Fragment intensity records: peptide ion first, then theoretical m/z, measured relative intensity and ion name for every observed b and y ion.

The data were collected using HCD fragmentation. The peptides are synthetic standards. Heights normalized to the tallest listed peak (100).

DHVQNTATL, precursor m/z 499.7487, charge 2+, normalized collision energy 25
132.102   22.4 [y1]
233.150   100.0 [y2]
253.093   9.5 [b2]
348.159   16.2 [b6^2]
480.220   17.2 [b4]
594.263   20.0 [b5]
695.311   31.3 [b6]
766.348   89.9 [b7]
867.396   26.4 [b8]

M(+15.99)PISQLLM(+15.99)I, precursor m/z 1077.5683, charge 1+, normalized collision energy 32
245.095   43.8 [b2]
279.137   48.2 [y2]
358.180   100.0 [b3]
392.221   28.8 [y3]
445.212   21.4 [b4]
505.305   6.8 [y4]
573.270   44.8 [b5]
633.364   3.3 [y5]
686.354   57.9 [b6]
720.396   6.8 [y6]
799.438   23.9 [b7]
930.533   2.9 [y8]
946.474   3.5 [b8]

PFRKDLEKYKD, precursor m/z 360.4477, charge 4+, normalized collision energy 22
134.045   6.6 [y1]
201.118   1.2 [b3^2]
213.105   4.1 [y3^2]
262.140   5.2 [y2]
265.166   1.9 [b4^2]
277.153   5.6 [y4^2]
296.164   1.1 [b7^3]
322.679   12.9 [b5^2]
338.863   8.0 [b8^3]
379.221   5.7 [b6^2]
393.217   2.7 [b9^3]
398.216   9.8 [y6^2]
398.887   6.0 [y9^3]
401.230   0.8 [b3]
425.203   15.4 [y3]
435.915   16.4 [b10^3]
443.743   12.9 [b7^2]
447.910   100.0 [y10^3]
455.729   1.1 [y7^2]
507.790   4.6 [b8^2]
553.298   5.3 [y4]
589.322   2.7 [b9^2]
644.352   1.6 [b5]
682.341   2.0 [y5]
886.478   1.1 [b7]

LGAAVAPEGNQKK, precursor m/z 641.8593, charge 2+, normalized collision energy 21
147.113   5.4 [y1]
171.113   2.9 [b2]
242.150   11.5 [b3]
275.208   2.3 [y2]
313.187   22.7 [b4]
400.717   1.6 [y7^2]
412.255   39.9 [b5]
436.235   1.9 [y8^2]
483.293   47.1 [b6]
485.769   6.4 [y9^2]
521.288   22.9 [y10^2]
556.807   15.0 [y11^2]
574.331   5.5 [y5]
585.317   11.0 [y12^2]
703.373   1.0 [y6]
709.388   3.5 [b8]
800.426   100.0 [y7]
871.463   71.9 [y8]
970.532   20.6 [y9]
1008.511   2.6 [b11]
1041.569   4.5 [y10]
1136.606   4.7 [b12]

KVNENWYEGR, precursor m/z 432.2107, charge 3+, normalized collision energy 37
175.119   44.2 [y1]
181.095   1.8 [y3^2]
228.171   3.3 [b2]
232.140   70.8 [y2]
342.214   4.5 [b3]
355.666   1.3 [y5^2]
361.183   100.0 [y3]
471.256   5.3 [b4]
524.246   71.3 [y4]
534.231   2.3 [y8^2]
585.299   6.2 [b5]
710.326   7.4 [y5]
771.378   1.8 [b6]
824.369   0.8 [y6]

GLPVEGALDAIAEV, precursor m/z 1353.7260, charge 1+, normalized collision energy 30
268.166   21.9 [b3]
367.234   14.5 [b4]
496.277   25.1 [b5]
553.298   14.8 [b6]
624.335   63.4 [b7]
737.419   29.8 [b8]
852.446   22.1 [b9]
923.483   100.0 [b10]
1036.567   25.4 [b11]

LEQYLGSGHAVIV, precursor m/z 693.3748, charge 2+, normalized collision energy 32
118.086   11.9 [y1]
231.170   55.2 [y2]
243.134   92.7 [b2]
371.193   100.0 [b3]
493.241   15.4 [b9^2]
528.759   28.7 [b10^2]
534.256   30.4 [b4]
538.335   7.9 [y5]
595.356   5.6 [y6]
647.340   11.8 [b5]
739.410   50.4 [y8]
852.494   41.4 [y9]
985.474   6.9 [b9]
1015.557   29.2 [y10]
1056.511   23.9 [b10]
1143.616   12.3 [y11]
1155.579   45.1 [b11]
1272.658   4.6 [y12]

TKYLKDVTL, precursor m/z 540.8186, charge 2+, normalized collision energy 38
132.102   68.9 [y1]
230.150   100.0 [b2]
233.150   96.0 [y2]
332.218   2.7 [y3]
393.213   61.0 [b3]
424.747   3.8 [b7^2]
447.245   3.1 [y4]
490.295   4.4 [y8^2]
506.297   28.3 [b4]
575.340   71.3 [y5]
634.392   10.6 [b5]
688.424   22.6 [y6]
749.419   18.2 [b6]
848.488   15.4 [b7]
851.487   34.1 [y7]
949.535   7.8 [b8]

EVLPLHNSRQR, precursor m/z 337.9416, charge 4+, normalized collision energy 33
175.119   66.7 [y1]
303.178   9.4 [y2]
304.170   4.5 [y7^3]
330.680   12.6 [y5^2]
336.521   23.5 [y8^3]
399.210   87.3 [y6^2]
455.752   100.0 [y7^2]
504.278   32.8 [y8^2]
660.354   5.7 [y5]